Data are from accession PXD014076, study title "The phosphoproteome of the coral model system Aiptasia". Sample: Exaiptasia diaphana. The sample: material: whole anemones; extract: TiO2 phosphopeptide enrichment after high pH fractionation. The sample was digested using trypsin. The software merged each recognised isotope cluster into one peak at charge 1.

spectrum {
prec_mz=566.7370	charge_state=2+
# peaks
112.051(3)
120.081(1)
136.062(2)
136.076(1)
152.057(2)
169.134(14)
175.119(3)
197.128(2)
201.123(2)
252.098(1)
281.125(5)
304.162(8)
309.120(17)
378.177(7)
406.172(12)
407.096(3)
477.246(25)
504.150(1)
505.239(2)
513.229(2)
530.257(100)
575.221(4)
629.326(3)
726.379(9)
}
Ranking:
#1 (pyro)-QAS(ph)GPVPEER | very strong, 99%
Modified residues: cyclisation to pyroglutamate on the N-terminus and phosphorylation on S3
Elemental formula: C44H70N13O20P
Monoisotopic mass: 1131.4598 Da
Precursor mass error: -0.3 ppm
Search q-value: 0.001
Observed mass: 1131.459 Da
Order not shown by the fragments: Q1-G4, P7-E8
Peak assignments: 175.12 is y1 +R; 304.16 is y2 +E; 530.26 is y4 +PE; 629.33 is y5 +V; 726.38 is y6 +P; 407.10 is b4; 504.15 is b5 +P; 513.23 is y4-NH3; 252.10 is b3-H3PO4; 309.12 is b4-H3PO4; 406.17 is b5-H3PO4; 505.24 is b6-H3PO4; 169.13 is int(PV-CO); 197.13 is int(PV)